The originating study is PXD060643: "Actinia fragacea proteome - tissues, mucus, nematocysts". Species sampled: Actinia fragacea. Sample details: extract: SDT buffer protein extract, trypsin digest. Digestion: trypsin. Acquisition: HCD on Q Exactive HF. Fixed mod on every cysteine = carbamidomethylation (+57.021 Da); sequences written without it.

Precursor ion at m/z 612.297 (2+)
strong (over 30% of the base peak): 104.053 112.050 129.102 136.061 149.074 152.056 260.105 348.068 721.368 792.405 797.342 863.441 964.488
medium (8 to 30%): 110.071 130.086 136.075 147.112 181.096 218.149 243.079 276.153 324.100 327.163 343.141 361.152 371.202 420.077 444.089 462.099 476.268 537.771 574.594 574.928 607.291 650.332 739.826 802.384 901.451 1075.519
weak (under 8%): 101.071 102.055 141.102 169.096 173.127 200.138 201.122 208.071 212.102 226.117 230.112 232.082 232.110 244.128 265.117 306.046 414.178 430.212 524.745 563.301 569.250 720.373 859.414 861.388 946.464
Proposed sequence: MQTAAASSSLEK
Probability: 99%
Mods: none; Explained intensity: 51%; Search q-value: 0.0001; Protein: Actin, cytoplasmic-like (LOC116301916, A0A6P8IJM9); Measured neutral mass: 1222.579 Da; Order not fixed by the main ion series: M1-Q2, S9-L10
Ion assignments: 129.102 y1-H2O, 964.488 y10, 104.053 imm. M, 260.105 b2, 792.405 y8, 863.441 y9, 721.368 y7, 650.332 y6, 147.112 y1, 243.079 b2-NH3, 130.086 y1-NH3, 361.152 b3, 537.771 y11-H2O(2+), 343.141 b3-H2O, 476.268 y4, 276.153 y2, 1075.519 y11-NH3, 230.112 internal AAS, 563.301 y5, 212.102 internal AAS-H2O, 414.178 b4-H2O, 232.110 a2, 226.117 internal TAA-H2O, 101.071 imm. Q, 102.055 imm. E, 244.128 internal TAA